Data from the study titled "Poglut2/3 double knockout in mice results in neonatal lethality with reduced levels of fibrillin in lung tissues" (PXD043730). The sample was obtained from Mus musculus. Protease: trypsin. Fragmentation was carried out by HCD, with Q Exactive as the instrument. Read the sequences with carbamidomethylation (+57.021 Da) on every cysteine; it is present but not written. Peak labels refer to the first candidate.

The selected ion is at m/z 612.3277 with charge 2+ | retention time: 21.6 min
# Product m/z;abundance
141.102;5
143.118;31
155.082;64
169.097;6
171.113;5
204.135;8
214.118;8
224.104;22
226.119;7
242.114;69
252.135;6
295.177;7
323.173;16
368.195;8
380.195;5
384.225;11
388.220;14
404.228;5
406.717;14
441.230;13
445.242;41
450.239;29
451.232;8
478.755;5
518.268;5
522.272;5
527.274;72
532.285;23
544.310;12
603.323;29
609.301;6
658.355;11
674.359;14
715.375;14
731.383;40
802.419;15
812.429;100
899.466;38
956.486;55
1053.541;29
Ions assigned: 204.135 y2 +GK; 388.220 y4 +PS; 445.242 y5 +G; 544.310 y6 +V; 658.355 y7 +N; 715.375 y8 +G; 812.429 y9 +P; 406.717 y9 2+; 899.466 y10 +S; 450.239 y10 2+; 956.486 y11 +G; 1053.541 y12 +P; 527.274 y12 2+; 171.113 b2 +GL; 441.230 y10-H2O 2+; 518.268 y12-H2O 2+; 143.118 a2; 603.323 precursor-H2O 2+; 155.082 int PG; 214.118 int NV; 224.104 int PGS-H2O; 242.114 int PGS; 368.195 int PGNV; 522.272 int PGNVGP
Best match: GLPGSPGNVGPSGK
P(correct): 98%
Lower-ranked matches: none close
Modified residues: none | Monoisotopic mass: 1222.6306 Da | Precursor mass error: +8.4 ppm | Share of listed intensity explained: 80% | Taxon: Mus musculus | Precursor neutral mass: 1222.641 Da | Stretches of unproven order: G1-L2, P11-S12, G13-K14